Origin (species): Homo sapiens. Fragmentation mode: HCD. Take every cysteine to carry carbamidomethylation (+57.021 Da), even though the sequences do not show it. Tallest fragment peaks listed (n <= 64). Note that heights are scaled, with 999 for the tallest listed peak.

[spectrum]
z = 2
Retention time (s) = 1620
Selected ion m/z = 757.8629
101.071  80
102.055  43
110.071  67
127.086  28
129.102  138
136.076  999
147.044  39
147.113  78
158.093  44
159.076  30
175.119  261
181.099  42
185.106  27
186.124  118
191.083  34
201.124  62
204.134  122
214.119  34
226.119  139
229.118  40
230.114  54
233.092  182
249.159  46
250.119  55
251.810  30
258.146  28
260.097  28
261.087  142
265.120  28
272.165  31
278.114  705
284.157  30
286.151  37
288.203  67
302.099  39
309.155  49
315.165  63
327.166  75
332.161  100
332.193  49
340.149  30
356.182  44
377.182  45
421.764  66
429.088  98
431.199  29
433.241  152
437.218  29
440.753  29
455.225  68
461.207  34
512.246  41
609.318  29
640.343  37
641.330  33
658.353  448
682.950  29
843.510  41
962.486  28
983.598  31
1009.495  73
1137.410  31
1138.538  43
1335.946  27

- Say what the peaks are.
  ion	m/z
y1	147.113
y2	204.134
y3	332.193
y4	433.241
y6	658.353
y9	1009.495
y10	1138.538
b2	278.114
b3	377.182
y1-18	129.102
y2-18	186.124
y3-17	315.165
y6-18	640.343
y6-17	641.330
b2-17	261.087
a2	250.119
internal VE-28	201.124
internal NV	214.119
internal PQ	226.119
internal VE	229.118
internal QT	230.114
internal YT	265.120
internal TPQ-18	309.155
internal TPQ	327.166
internal PQTQ	455.225
internal PQTQG	512.246
immonium Q	101.071
immonium E	102.055
immonium Y	136.076

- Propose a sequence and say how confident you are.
  YNVESYTPQTQGK, 0.99

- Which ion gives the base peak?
  m/z 136.076 is assigned as immonium Y, that is, the immonium ion of tyrosine.